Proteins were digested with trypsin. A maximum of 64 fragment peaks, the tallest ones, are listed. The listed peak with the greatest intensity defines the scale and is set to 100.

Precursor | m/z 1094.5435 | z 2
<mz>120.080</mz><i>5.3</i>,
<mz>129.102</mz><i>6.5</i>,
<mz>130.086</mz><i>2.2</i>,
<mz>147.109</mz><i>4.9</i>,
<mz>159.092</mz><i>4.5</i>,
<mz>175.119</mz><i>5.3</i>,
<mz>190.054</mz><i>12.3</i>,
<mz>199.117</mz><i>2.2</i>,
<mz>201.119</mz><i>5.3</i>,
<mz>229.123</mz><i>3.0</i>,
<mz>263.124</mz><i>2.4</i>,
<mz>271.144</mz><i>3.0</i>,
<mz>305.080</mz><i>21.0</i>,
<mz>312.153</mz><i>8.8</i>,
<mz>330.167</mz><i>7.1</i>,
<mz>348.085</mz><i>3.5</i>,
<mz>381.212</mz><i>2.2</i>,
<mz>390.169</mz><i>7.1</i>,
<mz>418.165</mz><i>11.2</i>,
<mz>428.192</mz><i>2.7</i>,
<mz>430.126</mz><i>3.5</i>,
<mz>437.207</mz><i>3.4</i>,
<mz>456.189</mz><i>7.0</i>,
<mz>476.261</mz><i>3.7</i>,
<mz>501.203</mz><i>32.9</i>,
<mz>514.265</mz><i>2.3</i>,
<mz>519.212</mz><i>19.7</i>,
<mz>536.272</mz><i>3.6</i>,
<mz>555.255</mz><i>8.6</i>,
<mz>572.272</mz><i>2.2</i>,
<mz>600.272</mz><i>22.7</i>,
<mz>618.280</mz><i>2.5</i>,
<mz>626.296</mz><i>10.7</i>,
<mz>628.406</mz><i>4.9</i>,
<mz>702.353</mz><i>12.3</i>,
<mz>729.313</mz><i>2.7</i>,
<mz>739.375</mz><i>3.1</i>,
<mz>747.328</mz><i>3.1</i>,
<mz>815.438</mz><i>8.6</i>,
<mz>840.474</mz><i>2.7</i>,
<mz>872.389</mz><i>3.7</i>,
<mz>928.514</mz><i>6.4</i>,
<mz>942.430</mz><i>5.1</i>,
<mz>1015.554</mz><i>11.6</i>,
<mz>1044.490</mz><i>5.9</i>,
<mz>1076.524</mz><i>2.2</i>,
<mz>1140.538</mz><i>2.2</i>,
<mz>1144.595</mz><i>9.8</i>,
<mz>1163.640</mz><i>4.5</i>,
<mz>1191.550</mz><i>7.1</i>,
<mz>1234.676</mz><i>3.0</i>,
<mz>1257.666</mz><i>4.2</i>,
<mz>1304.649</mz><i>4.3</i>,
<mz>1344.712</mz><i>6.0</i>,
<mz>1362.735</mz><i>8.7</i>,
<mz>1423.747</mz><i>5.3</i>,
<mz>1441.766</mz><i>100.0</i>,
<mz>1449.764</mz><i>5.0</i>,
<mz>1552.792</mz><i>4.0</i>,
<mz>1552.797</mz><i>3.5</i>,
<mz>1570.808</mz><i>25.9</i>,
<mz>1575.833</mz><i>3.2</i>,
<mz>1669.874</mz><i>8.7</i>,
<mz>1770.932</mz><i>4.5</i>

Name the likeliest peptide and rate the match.
(ac)-M(ox)DLTVEPSLESLITSTTHR
Match confidence: secure, 99%

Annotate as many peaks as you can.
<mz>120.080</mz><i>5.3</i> unknown,
<mz>129.102</mz><i>6.5</i> unknown,
<mz>130.086</mz><i>2.2</i> unknown,
<mz>147.109</mz><i>4.9</i> unknown,
<mz>159.092</mz><i>4.5</i> unknown,
<mz>175.119</mz><i>5.3</i> y1,
<mz>190.054</mz><i>12.3</i> b1,
<mz>199.117</mz><i>2.2</i> unknown,
<mz>201.119</mz><i>5.3</i> unknown,
<mz>229.123</mz><i>3.0</i> unknown,
<mz>263.124</mz><i>2.4</i> unknown,
<mz>271.144</mz><i>3.0</i> unknown,
<mz>305.080</mz><i>21.0</i> b2,
<mz>312.153</mz><i>8.8</i> int(DLT-H2O),
<mz>330.167</mz><i>7.1</i> int(DLT),
<mz>348.085</mz><i>3.5</i> unknown,
<mz>381.212</mz><i>2.2</i> unknown,
<mz>390.169</mz><i>7.1</i> a3,
<mz>418.165</mz><i>11.2</i> b3,
<mz>428.192</mz><i>2.7</i> unknown,
<mz>430.126</mz><i>3.5</i> unknown,
<mz>437.207</mz><i>3.4</i> unknown,
<mz>456.189</mz><i>7.0</i> unknown,
<mz>476.261</mz><i>3.7</i> unknown,
<mz>501.203</mz><i>32.9</i> b4-H2O,
<mz>514.265</mz><i>2.3</i> unknown,
<mz>519.212</mz><i>19.7</i> b4,
<mz>536.272</mz><i>3.6</i> unknown,
<mz>555.255</mz><i>8.6</i> unknown,
<mz>572.272</mz><i>2.2</i> unknown,
<mz>600.272</mz><i>22.7</i> b5-H2O,
<mz>618.280</mz><i>2.5</i> b5,
<mz>626.296</mz><i>10.7</i> unknown,
<mz>628.406</mz><i>4.9</i> unknown,
<mz>702.353</mz><i>12.3</i> y6,
<mz>729.313</mz><i>2.7</i> b6-H2O,
<mz>739.375</mz><i>3.1</i> unknown,
<mz>747.328</mz><i>3.1</i> b6,
<mz>815.438</mz><i>8.6</i> y7,
<mz>840.474</mz><i>2.7</i> unknown,
<mz>872.389</mz><i>3.7</i> unknown,
<mz>928.514</mz><i>6.4</i> y8,
<mz>942.430</mz><i>5.1</i> unknown,
<mz>1015.554</mz><i>11.6</i> y9,
<mz>1044.490</mz><i>5.9</i> b9,
<mz>1076.524</mz><i>2.2</i> unknown,
<mz>1140.538</mz><i>2.2</i> unknown,
<mz>1144.595</mz><i>9.8</i> y10,
<mz>1163.640</mz><i>4.5</i> unknown,
<mz>1191.550</mz><i>7.1</i> unknown,
<mz>1234.676</mz><i>3.0</i> unknown,
<mz>1257.666</mz><i>4.2</i> unknown,
<mz>1304.649</mz><i>4.3</i> unknown,
<mz>1344.712</mz><i>6.0</i> y12,
<mz>1362.735</mz><i>8.7</i> unknown,
<mz>1423.747</mz><i>5.3</i> y13-H2O,
<mz>1441.766</mz><i>100.0</i> y13,
<mz>1449.764</mz><i>5.0</i> unknown,
<mz>1552.792</mz><i>4.0</i> unknown,
<mz>1552.797</mz><i>3.5</i> y14-H2O,
<mz>1570.808</mz><i>25.9</i> y14,
<mz>1575.833</mz><i>3.2</i> unknown,
<mz>1669.874</mz><i>8.7</i> y15,
<mz>1770.932</mz><i>4.5</i> y16

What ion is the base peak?
m/z 1441.766 is y13: the last 13 residues (PSLESLITSTTHR), charge 1+.

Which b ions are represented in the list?
b1, b2, b3, b4, b5, b6 and b9.